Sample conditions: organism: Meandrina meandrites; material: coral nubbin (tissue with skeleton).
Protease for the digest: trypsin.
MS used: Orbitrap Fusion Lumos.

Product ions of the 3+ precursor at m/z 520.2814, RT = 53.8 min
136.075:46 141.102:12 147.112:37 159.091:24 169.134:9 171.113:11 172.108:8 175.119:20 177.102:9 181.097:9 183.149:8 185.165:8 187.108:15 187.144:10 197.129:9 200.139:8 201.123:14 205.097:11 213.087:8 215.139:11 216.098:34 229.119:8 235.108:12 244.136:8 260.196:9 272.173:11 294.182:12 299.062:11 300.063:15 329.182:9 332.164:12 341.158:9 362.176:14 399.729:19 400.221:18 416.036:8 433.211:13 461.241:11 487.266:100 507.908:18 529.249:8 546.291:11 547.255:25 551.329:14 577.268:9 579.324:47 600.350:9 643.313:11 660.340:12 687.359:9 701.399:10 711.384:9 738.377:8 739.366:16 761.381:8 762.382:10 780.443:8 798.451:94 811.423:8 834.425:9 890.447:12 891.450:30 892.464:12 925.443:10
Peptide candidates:
- TNLAM(+15.99)ITPTIPGWK - 99%
Monoisotopic mass: 1557.8225 Da | Mass error: -0.1 ppm | Share of listed intensity explained: 49%
Fragment annotation: 147.112 y1 | 487.266 y4 | 244.136 y4^2+ | 600.350 y5 | 701.399 y6 | 798.451 y7 | 399.729 y7^2+ | 216.098 b2 | 329.182 b3 | 400.221 b4 | 547.255 b5 | 660.340 b6 | 761.381 b7 | 780.443 y7-H2O | 529.249 b5-H2O | 643.313 b6-NH3 | 187.144 int(IT-CO) | 197.129 int(IT-H2O) | 215.139 int(IT) | 332.164 int(LAM(+15.99)) | 341.158 int(PGW) | 362.176 int(M(+15.99)IT) | 433.211 int(AM(+15.99)IT) | 159.091 imm. W